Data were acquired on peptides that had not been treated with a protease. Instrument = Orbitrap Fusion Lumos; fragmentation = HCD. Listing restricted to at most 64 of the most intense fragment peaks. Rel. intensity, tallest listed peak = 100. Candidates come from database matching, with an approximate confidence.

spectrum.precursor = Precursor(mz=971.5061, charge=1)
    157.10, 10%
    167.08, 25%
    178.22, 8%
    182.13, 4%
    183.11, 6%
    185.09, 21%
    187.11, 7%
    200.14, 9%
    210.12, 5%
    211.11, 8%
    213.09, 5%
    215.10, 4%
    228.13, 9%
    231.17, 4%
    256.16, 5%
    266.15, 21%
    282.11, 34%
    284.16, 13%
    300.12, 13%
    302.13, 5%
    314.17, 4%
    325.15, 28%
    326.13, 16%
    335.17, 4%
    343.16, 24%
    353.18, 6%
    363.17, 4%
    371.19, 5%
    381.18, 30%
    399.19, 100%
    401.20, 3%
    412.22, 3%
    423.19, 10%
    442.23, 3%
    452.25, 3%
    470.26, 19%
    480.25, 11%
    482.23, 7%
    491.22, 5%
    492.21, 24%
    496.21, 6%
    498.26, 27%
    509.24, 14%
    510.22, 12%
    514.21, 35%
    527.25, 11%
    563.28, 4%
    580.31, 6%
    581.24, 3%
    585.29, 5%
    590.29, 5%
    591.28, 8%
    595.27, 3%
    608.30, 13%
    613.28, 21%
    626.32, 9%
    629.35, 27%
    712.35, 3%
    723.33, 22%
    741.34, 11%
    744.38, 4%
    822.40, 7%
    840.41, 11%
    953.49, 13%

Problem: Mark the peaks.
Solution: y2 +VL 231.17 | y6 629.35 | y7 +D 744.38 | b2 +QV 228.13 | b3 +D 343.16 | b5 +PS 527.25 | b6 +V 626.32 | b7 +D 741.34 | b8 +V 840.41 | b4-NH3 423.19 | b5-H2O 509.24 | b5-NH3 510.22 | b6-H2O 608.30 | b7-H2O 723.33 | b8-H2O 822.40 | a2 200.14 | precursor-H2O 953.49 | int PSV-H2O 266.15 | int DPS-H2O 282.11 | int PSV 284.16 | int DPS 300.12 | int SVD 302.13 | int VDV 314.17 | int VDPS 399.19 | int SVDV 401.20 | int PSVDV 498.26

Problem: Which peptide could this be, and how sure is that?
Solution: QVDPSVDVL
P(correct): 0.99

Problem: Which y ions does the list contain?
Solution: y2, y6 and y7.

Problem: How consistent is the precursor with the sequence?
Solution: The theoretical value, m/z 971.5044, yields a relative error of +1.7 ppm.

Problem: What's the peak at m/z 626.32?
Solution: m/z 626.32 corresponds to b6, i.e. the first 6 residues (QVDPSV), charge 1+.

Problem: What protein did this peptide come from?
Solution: RNA 3'-terminal phosphate cyclase-like protein (RCL1, Q9Y2P8), residues 124 to 132.